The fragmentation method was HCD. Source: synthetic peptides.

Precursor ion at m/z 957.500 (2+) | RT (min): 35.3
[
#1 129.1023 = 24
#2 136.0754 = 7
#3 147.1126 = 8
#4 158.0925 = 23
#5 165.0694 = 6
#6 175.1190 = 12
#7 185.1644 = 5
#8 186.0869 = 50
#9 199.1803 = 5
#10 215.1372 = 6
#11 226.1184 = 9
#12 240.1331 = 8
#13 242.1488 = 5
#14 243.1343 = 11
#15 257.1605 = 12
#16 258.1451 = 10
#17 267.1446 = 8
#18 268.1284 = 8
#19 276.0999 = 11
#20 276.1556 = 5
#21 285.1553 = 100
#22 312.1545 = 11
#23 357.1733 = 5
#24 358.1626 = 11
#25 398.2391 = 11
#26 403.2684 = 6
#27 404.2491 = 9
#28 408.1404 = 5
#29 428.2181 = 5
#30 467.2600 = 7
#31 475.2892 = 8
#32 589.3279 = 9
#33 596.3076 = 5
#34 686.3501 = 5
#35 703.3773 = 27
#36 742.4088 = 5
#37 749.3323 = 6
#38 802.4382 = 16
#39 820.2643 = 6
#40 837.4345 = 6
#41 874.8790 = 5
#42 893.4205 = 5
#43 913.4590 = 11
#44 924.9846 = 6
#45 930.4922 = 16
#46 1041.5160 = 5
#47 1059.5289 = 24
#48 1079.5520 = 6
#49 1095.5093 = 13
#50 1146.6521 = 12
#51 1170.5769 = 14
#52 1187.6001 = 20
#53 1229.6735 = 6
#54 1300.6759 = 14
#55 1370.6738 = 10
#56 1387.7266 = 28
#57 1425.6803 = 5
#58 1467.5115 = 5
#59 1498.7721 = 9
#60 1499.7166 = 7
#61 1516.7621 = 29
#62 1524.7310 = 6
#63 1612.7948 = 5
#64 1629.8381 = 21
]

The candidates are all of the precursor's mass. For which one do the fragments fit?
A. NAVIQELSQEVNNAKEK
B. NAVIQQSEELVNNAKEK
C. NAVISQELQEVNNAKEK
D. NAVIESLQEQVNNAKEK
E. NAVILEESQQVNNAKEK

Option D: NAVIESLQEQVNNAKEK. Compare the matched b and y ions: 13 for A, 12 for B, 13 for C, 17 for D and 13 for E.

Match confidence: secure
Assignments: y1-H2O+ at 129.1023 | y1+ at 147.1126 | a2+ at 158.0925 | b2+ at 186.0869 | int. IE-CO at 215.1372 | int. LQ at 242.1488 | int. IE at 243.1343 | a3+ at 257.1605 | y2-H2O+ at 258.1451 | b3-H2O+ at 267.1446 | b3-NH3+ at 268.1284 | y2+ at 276.1556 | b3+ at 285.1553 | int. EQV at 357.1733 | b4+ at 398.2391 | y3+ at 404.2491 | y4+ at 475.2892 | y5+ at 589.3279 | b6-H2O+ at 596.3076 | y6-NH3+ at 686.3501 | y6+ at 703.3773 | y7+ at 802.4382 | b8-H2O+ at 837.4345 | y8-NH3+ at 913.4590 | y8+ at 930.4922 | y9-H2O+ at 1041.5160 | y9+ at 1059.5289 | y10-NH3+ at 1170.5769 | y10+ at 1187.6001 | y11+ at 1300.6759 | y12-NH3+ at 1370.6738 | y12+ at 1387.7266 | y13-H2O+ at 1498.7721 | y13-NH3+ at 1499.7166 | y13+ at 1516.7621 | y14-NH3+ at 1612.7948 | y14+ at 1629.8381